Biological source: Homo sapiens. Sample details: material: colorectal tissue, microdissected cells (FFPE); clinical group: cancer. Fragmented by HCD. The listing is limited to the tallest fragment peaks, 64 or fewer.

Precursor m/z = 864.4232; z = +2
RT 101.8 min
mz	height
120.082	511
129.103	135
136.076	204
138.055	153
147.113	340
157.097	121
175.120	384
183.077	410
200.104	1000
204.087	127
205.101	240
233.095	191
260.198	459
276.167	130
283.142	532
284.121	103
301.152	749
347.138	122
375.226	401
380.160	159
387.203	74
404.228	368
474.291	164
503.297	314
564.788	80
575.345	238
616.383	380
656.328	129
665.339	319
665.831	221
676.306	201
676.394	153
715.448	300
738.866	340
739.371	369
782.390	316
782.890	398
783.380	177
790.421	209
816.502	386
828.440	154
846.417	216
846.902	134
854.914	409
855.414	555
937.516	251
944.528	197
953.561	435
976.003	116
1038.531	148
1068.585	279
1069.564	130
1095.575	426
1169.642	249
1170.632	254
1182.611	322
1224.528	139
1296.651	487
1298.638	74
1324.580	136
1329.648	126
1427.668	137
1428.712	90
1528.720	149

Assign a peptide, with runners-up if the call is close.
AQTMNSGTFNTTVDIK, 99%

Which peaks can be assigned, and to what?
120.082 [immonium F] | 129.103 [y1-H2O] | 147.113 [y1] | 183.077 [b2-NH3] | 200.104 [b2] | 205.101 [internal-TM-CO] | 233.095 [internal-TM] | 260.198 [y2] | 283.142 [b3-H2O] | 284.121 [b3-NH3] | 301.152 [b3] | 347.138 [internal-TMN] | 375.226 [y3] | 474.291 [y4] | 575.345 [y5] | 676.394 [y6] | 790.421 [y7] | 855.414 [precursor-H2O++] | 937.516 [y8] | 1038.531 [y9] | 1095.575 [y10] | 1182.611 [y11] | 1296.651 [y12] | 1427.668 [y13] | 1528.720 [y14]